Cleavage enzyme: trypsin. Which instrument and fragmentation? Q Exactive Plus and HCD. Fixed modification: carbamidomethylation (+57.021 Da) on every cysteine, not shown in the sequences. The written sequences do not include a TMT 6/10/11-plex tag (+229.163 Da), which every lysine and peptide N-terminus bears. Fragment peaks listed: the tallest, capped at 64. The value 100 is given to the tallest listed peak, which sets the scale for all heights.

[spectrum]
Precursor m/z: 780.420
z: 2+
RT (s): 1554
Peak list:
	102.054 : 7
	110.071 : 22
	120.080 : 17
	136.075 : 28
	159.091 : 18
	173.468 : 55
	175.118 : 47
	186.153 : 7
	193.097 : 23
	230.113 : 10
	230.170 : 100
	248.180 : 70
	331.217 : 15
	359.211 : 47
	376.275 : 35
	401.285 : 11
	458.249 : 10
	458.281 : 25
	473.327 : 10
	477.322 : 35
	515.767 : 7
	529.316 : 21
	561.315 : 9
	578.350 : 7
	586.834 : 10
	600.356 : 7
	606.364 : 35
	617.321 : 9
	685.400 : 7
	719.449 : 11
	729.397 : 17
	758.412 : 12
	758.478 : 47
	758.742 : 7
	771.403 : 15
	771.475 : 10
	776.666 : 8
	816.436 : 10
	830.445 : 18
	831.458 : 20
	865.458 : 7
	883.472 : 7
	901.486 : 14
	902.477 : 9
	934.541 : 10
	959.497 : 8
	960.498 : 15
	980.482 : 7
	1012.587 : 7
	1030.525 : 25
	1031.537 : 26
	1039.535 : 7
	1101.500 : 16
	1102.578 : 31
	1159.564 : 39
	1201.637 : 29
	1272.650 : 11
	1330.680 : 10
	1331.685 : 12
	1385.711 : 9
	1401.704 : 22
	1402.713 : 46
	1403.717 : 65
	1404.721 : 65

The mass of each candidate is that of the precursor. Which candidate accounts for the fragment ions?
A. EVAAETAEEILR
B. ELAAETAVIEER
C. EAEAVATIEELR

Choice A, EVAAETAEEILR.

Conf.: highly likely, 90%
Fragment assignments: 102.054 [imm E] | 175.118 [y1] | 230.170 [whole tag] | 331.217 [a1] | 359.211 [b1] | 401.285 [y3] | 458.281 [b2] | 529.316 [b3] | 600.356 [b4] | 729.397 [b5] | 830.445 [b6] | 831.458 [y7] | 883.472 [b7-H2O] | 901.486 [b7] | 960.498 [y8] | 1030.525 [b8] | 1031.537 [y9] | 1102.578 [y10] | 1159.564 [b9] | 1201.637 [y11] | 1272.650 [b10]